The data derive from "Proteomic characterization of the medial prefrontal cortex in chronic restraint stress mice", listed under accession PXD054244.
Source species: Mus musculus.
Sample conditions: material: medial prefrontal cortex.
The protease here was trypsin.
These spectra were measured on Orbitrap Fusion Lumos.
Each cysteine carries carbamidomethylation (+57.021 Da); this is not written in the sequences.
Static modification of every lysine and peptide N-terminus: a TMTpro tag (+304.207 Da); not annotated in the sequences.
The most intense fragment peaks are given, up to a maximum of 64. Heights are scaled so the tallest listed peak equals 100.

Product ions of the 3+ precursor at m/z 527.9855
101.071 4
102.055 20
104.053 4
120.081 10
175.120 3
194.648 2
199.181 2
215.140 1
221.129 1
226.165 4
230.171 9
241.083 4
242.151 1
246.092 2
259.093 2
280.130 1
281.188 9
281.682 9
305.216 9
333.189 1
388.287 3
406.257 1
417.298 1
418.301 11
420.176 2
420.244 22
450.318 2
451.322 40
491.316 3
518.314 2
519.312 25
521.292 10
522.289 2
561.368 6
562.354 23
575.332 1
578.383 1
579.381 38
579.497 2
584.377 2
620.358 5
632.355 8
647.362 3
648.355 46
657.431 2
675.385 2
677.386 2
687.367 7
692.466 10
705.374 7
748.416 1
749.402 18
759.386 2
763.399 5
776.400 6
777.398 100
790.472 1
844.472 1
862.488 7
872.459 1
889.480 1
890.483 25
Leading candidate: DVEELIQK, probability 99%
Modifications: only the fixed ones; Formula: C58[13C]14H122N12[15N]4O22; Precursor mass error: +4.8 ppm; Intensity explained: 76%; Bond coverage: 7 of 7; Source protein: Isoform 7 of PALM2-AKAP2 fusion protein (Pakap, O54931-7); Protein's organism: Mus musculus; Observed mass: 1580.935 Da; Residues whose order the peaks leave open: none
Explained peaks: [(101.071, "Q immonium"), (102.055, "E immonium"), (226.165, "y_1++"), (241.083, "internal-EE-H2O"), (242.151, "internal-IQ"), (259.093, "internal-EE"), (281.682, "y_2-NH3++"), (305.216, "whole tag"), (420.244, "b_1"), (451.322, "y_1"), (491.316, "a_2"), (519.312, "b_2"), (561.368, "y_2-H2O"), (562.354, "y_2-NH3"), (579.381, "y_2"), (620.358, "a_3"), (648.355, "b_3"), (692.466, "y_3"), (749.402, "a_4"), (759.386, "b_4-H2O"), (777.398, "b_4"), (862.488, "a_5"), (890.483, "b_5")]
Another precursor seems to contribute: TDPSIMGGMIVR (3+), giving y_1 175.120, y_4 518.314, b_2 521.292, y_5 575.332, y_6 632.355, b_4 705.374, y_7 763.399